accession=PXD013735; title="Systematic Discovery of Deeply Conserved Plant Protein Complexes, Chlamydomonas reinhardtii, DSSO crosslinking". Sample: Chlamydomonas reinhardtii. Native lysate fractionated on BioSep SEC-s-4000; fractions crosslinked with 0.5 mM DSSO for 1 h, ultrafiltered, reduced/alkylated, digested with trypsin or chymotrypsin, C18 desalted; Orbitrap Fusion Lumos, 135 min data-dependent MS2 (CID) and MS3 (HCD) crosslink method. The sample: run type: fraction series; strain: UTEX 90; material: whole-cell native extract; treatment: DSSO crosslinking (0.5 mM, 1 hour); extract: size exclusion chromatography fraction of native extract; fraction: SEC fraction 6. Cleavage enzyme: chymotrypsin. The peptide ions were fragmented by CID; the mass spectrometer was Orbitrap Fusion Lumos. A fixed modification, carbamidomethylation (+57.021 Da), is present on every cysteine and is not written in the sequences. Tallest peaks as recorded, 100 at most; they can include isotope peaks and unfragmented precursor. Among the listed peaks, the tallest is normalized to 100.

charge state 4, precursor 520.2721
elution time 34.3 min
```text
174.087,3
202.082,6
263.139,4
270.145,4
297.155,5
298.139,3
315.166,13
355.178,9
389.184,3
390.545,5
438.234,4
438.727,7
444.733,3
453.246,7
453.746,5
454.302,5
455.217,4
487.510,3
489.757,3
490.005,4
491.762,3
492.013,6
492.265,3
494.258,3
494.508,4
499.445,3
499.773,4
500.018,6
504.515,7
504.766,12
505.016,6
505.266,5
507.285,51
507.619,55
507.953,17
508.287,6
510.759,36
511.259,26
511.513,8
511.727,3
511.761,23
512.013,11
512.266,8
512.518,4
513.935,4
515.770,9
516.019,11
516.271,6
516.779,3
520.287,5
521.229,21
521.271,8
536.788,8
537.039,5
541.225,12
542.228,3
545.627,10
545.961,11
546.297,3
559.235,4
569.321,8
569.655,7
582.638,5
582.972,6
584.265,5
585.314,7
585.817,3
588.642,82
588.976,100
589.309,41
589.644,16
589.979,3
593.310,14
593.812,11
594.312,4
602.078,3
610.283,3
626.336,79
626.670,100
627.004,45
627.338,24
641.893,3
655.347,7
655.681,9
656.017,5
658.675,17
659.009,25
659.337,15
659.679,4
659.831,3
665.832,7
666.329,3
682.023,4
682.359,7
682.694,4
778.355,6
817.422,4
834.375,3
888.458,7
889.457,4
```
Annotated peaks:
507.29 → y(13)^3+
545.63 → y(14)^3+ +D
588.64 → y(15)^3+ +E
626.34 → y(16)^3+ +I
655.35 → y(17)^3+ +S
202.08 → b(2) +NS
315.17 → b(3) +I
559.24 → b(5) +ED
491.76 → b(9)^2+
297.16 → b(3)-18
298.14 → b(3)-17
541.23 → b(5)-18
174.09 → a(2)
515.77 → precursor-18^4+
516.02 → precursor-17^4+
492.27 → b(9)^2+ isotope
507.62 → y(13)^3+ isotope
507.95 → y(13)^3+ 2nd isotope
508.29 → y(13)^3+ 3rd isotope
516.27 → precursor-17^4+ isotope
542.23 → b(5)-18 isotope
545.96 → y(14)^3+ isotope
546.30 → y(14)^3+ 2nd isotope
588.98 → y(15)^3+ isotope
589.31 → y(15)^3+ 2nd isotope
589.64 → y(15)^3+ 3rd isotope
626.67 → y(16)^3+ isotope
627.00 → y(16)^3+ 2nd isotope
627.34 → y(16)^3+ 3rd isotope
655.68 → y(17)^3+ isotope
656.02 → y(17)^3+ 2nd isotope
Leading candidate: NSIEDPVVKQNLM(ox)GKSRF, probability 0.85
Modified residues: oxidation on M13
Monoisotopic mass: 2077.0626 Da
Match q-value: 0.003
Protein's organism: Chlamydomonas reinhardtii
Neutral mass: 2077.059 Da
Residues whose order the peaks leave open: P6-K9, Q10-F18